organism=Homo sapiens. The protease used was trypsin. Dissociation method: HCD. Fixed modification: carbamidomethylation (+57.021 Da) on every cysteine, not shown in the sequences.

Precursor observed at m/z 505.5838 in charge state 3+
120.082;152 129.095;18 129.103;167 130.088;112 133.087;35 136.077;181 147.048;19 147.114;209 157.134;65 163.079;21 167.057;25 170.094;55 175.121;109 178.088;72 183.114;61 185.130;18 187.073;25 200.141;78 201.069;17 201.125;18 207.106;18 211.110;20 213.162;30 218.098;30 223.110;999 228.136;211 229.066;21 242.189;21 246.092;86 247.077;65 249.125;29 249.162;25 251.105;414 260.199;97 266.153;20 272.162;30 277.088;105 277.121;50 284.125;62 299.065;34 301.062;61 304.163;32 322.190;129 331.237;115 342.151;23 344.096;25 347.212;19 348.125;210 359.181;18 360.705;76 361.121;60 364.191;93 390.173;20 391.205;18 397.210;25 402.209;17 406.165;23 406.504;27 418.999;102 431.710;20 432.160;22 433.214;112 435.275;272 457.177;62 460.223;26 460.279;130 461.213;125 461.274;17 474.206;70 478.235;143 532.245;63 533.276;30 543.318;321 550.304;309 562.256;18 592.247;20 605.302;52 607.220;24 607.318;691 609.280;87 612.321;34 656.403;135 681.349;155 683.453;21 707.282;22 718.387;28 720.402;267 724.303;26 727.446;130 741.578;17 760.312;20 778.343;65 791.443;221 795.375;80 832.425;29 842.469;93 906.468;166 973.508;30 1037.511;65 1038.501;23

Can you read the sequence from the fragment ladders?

For the precursor at m/z 505.5838 in charge state 3+, the neutral mass is 1513.730 Da.

In the y series, reading runs from the C-terminus and begins at water plus a proton (19.018):
y1 147.114: +128.096 = K
y2 260.199: +113.085 = L/I
y3 331.237: +71.038 = A
y4 460.279: +129.042 = E
y5 607.318: +147.039 = M(+15.99)
y6 720.402: +113.084 = L/I
y7 791.443: +71.041 = A
y8 906.468: +115.025 = D
y9 1037.511: +131.043 = M
What remains between the final y ion and the whole peptide (MH+)? 477.23 = an open gap

The b series is read from the N-terminus and starts from a proton (1.007):
b2 251.105: +250.098 = a gap that could be S + Y
b3 364.191: +113.086 = L/I
b4 478.235: +114.044 = N
b5 609.280: +131.045 = M
b6 724.303: +115.023 = D

These singly charged ions give only part of the sequence: [gap 250.098]LNMDALM(ox)EALK. Read L as L or I.

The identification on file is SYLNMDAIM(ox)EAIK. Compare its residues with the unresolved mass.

250.098 = SY (calculated 250.095)
The whole peptide comes to 1513.716 Da, against 1513.730 measured.

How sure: 99%
Ions assigned: 129.103 is y1-H2O+; 130.088 is y1-NH3+; 136.077 is immonium Y; 147.114 is y1+; 157.134 is int AI-CO; 185.130 is int AI; 187.073 is int DA; 200.141 is int LN-CO; 218.098 is int NM-CO; 223.110 is a2+; 228.136 is int LN; 242.189 is y2-H2O+; 246.092 is int NM; 247.077 is int MD; 251.105 is b2+; 260.199 is y2+; 272.162 is y5-CH4SO++; 277.088 is int M(ox)E; 304.163 is y5++; 331.237 is y3+; 348.125 is int M(ox)EA; 359.181 is int LNM; 360.705 is y6++; 361.121 is int NMD; 364.191 is b3+; 390.173 is int IM(ox)E; 432.160 is int NMDA; 460.223 is b4-H2O+; 460.279 is y4+; 461.213 is int AIM(ox)E; 474.206 is int LNMD; 478.235 is b4+; 543.318 is y5-CH4SO+; 592.247 is b5-NH3+; 607.318 is y5+; 609.280 is b5+; 656.403 is y6-CH4SO+; 707.282 is b6-NH3+; 720.402 is y6+; 724.303 is b6+; 727.446 is y7-CH4SO+; 791.443 is y7+; 842.469 is y8-CH4SO+; 906.468 is y8+; 973.508 is y9-CH4SO+; 1037.511 is y9+